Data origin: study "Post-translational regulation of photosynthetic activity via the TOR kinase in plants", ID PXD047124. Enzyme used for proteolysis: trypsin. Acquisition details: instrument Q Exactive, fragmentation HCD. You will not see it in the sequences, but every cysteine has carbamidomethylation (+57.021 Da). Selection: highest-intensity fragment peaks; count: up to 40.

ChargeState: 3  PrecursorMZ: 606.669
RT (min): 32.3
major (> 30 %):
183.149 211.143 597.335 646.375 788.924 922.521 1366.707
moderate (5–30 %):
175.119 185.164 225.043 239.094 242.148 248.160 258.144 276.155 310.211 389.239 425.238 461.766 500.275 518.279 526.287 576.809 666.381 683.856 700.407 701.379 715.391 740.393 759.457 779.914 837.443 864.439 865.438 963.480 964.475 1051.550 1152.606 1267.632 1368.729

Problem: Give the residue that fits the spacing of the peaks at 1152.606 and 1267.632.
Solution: With a residue mass of 115.027, aspartate (D) matches the gap of 115.026.

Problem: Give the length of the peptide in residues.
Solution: Residues: 15.

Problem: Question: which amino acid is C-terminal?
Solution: Lysine (K).

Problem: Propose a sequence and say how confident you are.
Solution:
1) [Acetyl]-AKPIVDTEYLKEIEK - 98%

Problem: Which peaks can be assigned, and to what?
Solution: PI-CO internal at 183.149, PI internal at 211.143, b2 at 242.148, y2-H2O at 258.144, y2 at 276.155, PIV internal at 310.211, y3 at 389.239, PIVD internal at 425.238, y7++ at 461.766, y4-H2O at 500.275, y4 at 518.279, y8++ at 526.287, y9++ at 576.809, y5 at 646.375, b6 at 666.381, y11++ at 683.856, y12++ at 740.393, y6 at 759.457, y13-H2O++ at 779.914, y13++ at 788.924, y7 at 922.521, y8 at 1051.550, y9 at 1152.606, y10 at 1267.632, y11 at 1366.707

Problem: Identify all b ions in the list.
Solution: b2 and b6.

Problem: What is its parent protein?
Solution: L-ascorbate peroxidase 3, peroxisomal isoform X1 (LOC104249656, A0A1U7YMV1, Nicotiana sylvestris), residues 2 to 16 (not unique: other genes encoding it, 1).

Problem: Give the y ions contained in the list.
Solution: y2, y3, y4, y5, y6, y7, y8, y9, y10, y11, y12 and y13.